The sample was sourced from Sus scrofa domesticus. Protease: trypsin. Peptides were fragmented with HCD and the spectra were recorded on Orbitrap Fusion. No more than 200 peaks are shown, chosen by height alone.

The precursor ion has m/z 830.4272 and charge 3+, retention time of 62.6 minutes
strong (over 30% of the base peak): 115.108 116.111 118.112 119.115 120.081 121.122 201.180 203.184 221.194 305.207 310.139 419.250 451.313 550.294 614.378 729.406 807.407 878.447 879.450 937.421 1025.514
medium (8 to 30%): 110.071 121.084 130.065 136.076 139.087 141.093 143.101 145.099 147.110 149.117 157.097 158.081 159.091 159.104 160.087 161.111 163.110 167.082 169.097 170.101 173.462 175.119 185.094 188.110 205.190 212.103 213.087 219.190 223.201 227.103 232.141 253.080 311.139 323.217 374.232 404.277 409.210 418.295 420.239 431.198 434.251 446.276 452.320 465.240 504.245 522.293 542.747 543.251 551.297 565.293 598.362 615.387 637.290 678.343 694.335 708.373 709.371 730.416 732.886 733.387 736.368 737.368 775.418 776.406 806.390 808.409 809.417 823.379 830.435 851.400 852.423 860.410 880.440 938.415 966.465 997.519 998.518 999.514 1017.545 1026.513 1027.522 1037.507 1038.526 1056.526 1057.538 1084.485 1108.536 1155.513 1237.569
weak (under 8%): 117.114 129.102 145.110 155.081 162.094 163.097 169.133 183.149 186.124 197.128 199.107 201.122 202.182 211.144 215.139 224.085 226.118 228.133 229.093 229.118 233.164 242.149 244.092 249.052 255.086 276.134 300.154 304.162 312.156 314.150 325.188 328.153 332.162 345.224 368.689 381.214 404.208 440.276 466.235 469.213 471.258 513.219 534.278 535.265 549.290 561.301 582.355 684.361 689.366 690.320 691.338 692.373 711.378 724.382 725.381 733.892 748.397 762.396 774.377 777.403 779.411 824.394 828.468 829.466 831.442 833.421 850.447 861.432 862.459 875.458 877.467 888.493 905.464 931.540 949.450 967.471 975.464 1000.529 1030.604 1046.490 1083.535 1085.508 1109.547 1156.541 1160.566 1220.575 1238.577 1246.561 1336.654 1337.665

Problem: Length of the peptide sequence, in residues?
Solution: The peptide has 17 residues.

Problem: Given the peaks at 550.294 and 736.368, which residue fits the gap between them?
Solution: The gap is 186.074, which matches tryptophan (W), residue mass 186.079.

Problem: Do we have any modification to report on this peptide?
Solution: Yes. To report: an iTRAQ 8-plex tag on the N-terminus and an iTRAQ 8-plex tag on K17.

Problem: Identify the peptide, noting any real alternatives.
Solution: (itraq8)-NMWAAFPPDVGGNVDYK(itraq8)
Probability: 0.99

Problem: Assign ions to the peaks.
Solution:
ion	m/z
tag reporter	115.108
tag reporter	116.111
b5	878.447
tag reporter	119.115
tag reporter	121.122
y1	451.313
tag reporter	118.112
b4	807.407
y2	614.378
internal-PPD	310.139
b1	419.250
b5 isotope	879.450
b6	1025.514
b2	550.294
y3	729.406
b3	736.368
b6 isotope	1026.513
b4 isotope	808.409
imm(Y)	136.076
y11++	732.886
a6	997.519
imm(W)	159.091
y11++ isotope	733.387
a6 isotope	998.518
y1 isotope	452.320
a2	522.293
a3	708.373
b3 isotope	737.368
y2 isotope	615.387
y3 isotope	730.416
a3 isotope	709.371
b2 isotope	551.297
a6 2nd isotope	999.514
b6 2nd isotope	1027.522
b4 2nd isotope	809.417
a4	779.411
y4	828.468
internal-PDV	312.156
y11++ 2nd isotope	733.892
a5	850.447
internal-GGN	229.093
y10++	684.361
tag reporter	117.114
y4 isotope	829.466
y13-NH3++	833.421